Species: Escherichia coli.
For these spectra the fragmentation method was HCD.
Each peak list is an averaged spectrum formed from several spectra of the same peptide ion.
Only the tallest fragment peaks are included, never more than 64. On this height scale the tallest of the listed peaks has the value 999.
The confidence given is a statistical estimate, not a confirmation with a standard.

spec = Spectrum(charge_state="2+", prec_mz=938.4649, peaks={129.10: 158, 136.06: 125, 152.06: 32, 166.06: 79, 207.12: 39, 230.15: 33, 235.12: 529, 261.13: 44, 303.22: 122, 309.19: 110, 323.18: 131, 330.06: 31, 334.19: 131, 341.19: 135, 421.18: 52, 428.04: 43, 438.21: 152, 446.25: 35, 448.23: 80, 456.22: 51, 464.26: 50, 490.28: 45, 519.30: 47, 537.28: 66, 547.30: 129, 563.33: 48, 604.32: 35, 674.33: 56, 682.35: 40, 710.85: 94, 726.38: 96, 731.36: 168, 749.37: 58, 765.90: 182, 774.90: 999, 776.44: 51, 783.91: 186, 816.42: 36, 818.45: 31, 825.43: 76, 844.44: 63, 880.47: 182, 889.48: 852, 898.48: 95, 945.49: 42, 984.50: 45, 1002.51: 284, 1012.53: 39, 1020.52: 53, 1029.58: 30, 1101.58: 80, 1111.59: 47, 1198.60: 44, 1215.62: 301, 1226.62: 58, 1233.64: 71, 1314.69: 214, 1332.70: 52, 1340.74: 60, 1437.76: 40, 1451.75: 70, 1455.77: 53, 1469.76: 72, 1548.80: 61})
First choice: TKPH(ph)VNVGTIGHVDHGK (confidence 90%)
Stretches of unproven order: T1-K2, P3-H4, N6-V7, G8-I10, G11-V13, H15-K17
Matched peaks: 129.10 [y1-H2O], 230.15 [b2], 309.19 [b3-H2O], 323.18 [y3-H2O], 341.19 [y3], 438.21 [y4-H2O], 456.22 [y4], 537.28 [y5-H2O], 674.33 [y6-H2O], 710.85 [b13²⁺], 731.36 [y7-H2O], 749.37 [y7], 844.44 [y8-H2O], 889.48 [precursor-H3PO4²⁺], 945.49 [y9-H2O], 1002.51 [y10-H2O], 1020.52 [y10], 1101.58 [y11-H2O], 1215.62 [y12-H2O], 1233.64 [y12], 1314.69 [y13-H2O], 1332.70 [y13]